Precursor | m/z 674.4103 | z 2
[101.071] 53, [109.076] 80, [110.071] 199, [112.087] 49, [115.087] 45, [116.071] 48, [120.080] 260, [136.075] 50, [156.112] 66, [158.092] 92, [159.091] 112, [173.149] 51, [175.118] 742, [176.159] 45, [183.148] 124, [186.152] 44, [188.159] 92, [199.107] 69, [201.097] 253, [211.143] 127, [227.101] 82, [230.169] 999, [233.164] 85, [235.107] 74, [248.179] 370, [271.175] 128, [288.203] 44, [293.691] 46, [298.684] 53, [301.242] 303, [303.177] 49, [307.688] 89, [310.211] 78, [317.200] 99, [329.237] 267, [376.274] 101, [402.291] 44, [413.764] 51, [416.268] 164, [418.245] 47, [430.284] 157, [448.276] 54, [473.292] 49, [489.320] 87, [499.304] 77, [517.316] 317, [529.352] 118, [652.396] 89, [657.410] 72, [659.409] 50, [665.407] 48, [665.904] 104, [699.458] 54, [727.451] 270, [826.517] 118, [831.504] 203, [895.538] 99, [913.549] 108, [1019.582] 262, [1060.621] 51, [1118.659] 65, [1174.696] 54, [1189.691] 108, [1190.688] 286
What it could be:
1. [TMT6plex]-VSTPIVSFIR [high, 99%]
Elemental formula: C60[13C]4H107N14[15N]O16 | Error: -4.8 ppm | Share of listed intensity explained: 61% | Cleavages seen: 8 of 9 | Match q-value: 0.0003 | From protein: Interferon-induced very large GTPase 1 (Gvin1, Q80SU7) | Residues: 1053-1062 | Precursor neutral mass: 1346.806 Da
Identified fragments:
y1	175.118
y2	288.203
y7	831.504
y9	1019.582
b1	329.237
b2	416.268
b3	517.316
b5	727.451
b6	826.517
b7	913.549
b8	1060.621
y1-NH3	158.092
y2-NH3	271.175
y3-NH3	418.245
b3-H2O	499.304
b7-H2O	895.538
a1	301.242
a3	489.320
a5	699.458
precursor-H2O++	665.407
PI-CO internal	183.148
TP internal	199.107
PI internal	211.143
SF internal	235.107
PIV internal	310.211
imm. R-NH3	112.087
imm. F	120.080
cleaved tag	230.169

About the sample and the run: The sample was prepared from Mus musculus. Conditions of this sample: material: CD4+ T cell blasts; extract: streptavidin affinity purification; mixed: p110δ-AviTag vs control pull-down, unstimulated vs TCR-stimulated. Peptides were produced with trypsin as the protease. Fragment spectra were generated by HCD and measured on Q Exactive Plus.